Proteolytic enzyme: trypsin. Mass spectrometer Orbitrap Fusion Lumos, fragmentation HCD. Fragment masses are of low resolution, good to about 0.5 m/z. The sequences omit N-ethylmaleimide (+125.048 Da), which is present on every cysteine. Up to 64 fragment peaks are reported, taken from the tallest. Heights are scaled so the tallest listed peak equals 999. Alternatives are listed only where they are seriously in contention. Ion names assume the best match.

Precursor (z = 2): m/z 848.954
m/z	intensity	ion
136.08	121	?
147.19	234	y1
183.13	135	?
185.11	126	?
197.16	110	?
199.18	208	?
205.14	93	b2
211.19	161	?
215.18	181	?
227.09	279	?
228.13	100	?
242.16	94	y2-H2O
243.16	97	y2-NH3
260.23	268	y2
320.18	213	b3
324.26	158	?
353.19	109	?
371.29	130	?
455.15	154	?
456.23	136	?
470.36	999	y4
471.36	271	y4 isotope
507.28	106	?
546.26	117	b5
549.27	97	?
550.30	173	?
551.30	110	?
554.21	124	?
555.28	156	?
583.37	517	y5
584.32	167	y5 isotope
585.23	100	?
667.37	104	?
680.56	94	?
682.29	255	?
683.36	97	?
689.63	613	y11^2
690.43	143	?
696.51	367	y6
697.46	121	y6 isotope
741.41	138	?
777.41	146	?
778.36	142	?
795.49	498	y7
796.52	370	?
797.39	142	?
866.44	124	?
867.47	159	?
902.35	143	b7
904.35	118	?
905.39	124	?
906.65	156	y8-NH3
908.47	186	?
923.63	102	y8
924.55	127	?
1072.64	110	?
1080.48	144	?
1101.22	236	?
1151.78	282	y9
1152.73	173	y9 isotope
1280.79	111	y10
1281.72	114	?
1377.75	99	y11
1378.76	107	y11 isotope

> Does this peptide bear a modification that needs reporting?
No, there is none to report.

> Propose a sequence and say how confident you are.
1. FGDPECQVILPLLK | near certain